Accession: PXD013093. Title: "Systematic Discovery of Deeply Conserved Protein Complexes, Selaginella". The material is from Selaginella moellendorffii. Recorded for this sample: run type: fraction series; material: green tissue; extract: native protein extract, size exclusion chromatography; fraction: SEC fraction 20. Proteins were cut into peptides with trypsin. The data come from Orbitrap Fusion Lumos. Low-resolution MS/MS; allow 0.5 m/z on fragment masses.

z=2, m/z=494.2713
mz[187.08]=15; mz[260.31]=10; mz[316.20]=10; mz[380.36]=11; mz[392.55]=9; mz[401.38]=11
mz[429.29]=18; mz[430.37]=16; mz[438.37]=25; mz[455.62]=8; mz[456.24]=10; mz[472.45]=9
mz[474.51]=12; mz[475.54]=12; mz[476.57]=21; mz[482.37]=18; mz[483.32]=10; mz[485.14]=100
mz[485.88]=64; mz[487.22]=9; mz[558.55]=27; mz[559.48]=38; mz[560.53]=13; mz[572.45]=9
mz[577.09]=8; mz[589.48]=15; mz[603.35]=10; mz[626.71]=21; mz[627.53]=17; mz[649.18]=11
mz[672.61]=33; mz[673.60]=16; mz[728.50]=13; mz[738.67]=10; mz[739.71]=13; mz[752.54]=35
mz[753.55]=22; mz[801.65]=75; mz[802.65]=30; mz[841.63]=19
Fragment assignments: b2 = 187.08, y2 = 260.31, b3 = 316.20, y7++ or a4 = 401.38, b4 = 429.29, prec-H2O++ = 485.14, b5 = 558.55, y5 = 559.48, y5 M+1 = 560.53, y6 = 672.61, y6 M+1 = 673.60, b7 = 728.50, y7 = 801.65, y7 M+1 = 802.65, b8 = 841.63
Possible peptides:
  GEEIEGILK, very high
PTMs: none | Formula: C43H74N10O16 | Monoisotopic mass: 986.5284 Da | Mass error: -0.4 ppm | Intensity explained: 51% | Bond coverage: 6 of 8 | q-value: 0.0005 | Observed mass: 986.528 Da | Order not fixed by the main ion series: G1-E2, G6-I7